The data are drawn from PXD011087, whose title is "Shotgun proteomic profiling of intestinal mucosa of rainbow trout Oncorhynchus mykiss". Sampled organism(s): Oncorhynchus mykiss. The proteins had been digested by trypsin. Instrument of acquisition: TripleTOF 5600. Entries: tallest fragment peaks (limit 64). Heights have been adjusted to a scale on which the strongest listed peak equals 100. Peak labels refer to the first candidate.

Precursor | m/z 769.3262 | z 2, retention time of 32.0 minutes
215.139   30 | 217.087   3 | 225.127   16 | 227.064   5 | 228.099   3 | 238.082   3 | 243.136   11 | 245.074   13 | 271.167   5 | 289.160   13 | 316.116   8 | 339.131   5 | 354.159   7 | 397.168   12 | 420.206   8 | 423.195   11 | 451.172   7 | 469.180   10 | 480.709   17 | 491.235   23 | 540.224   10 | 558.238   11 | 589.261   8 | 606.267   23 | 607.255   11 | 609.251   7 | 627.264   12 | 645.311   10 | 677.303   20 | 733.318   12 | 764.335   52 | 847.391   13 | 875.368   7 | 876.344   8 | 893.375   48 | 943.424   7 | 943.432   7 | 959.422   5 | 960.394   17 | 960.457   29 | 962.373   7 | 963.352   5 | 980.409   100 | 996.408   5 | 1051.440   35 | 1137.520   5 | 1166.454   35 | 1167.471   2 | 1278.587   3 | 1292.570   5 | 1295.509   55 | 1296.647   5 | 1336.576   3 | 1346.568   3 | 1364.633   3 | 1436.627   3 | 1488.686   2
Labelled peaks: 289.160 [y2]; 420.206 [y3]; 491.235 [y4]; 606.267 [y5]; 677.303 [y6]; 764.335 [y7]; 893.375 [y8]; 980.409 [y9]; 1051.440 [y10]; 1166.454 [y11]; 1295.509 [y12]; 243.136 [b2]; 558.238 [b5]; 875.368 [y8-18]; 876.344 [y8-17]; 225.127 [b2-18]; 354.159 [b3-18]; 540.224 [b5-18]; 627.264 [b6-18]; 215.139 [a2]; 227.064 [internal ED-18]; 245.074 [internal ED]
Interpretation: ELEDASESADAMNR
Confidence: confident
Other possibilities: none
Mods: none
Chemical formula: C59H96N18O28S
Precursor error: +1.1 ppm
Bond coverage: 11 of 13
Observed mass: 1536.638 Da
Stretches of unproven order: E1-L2, N13-R14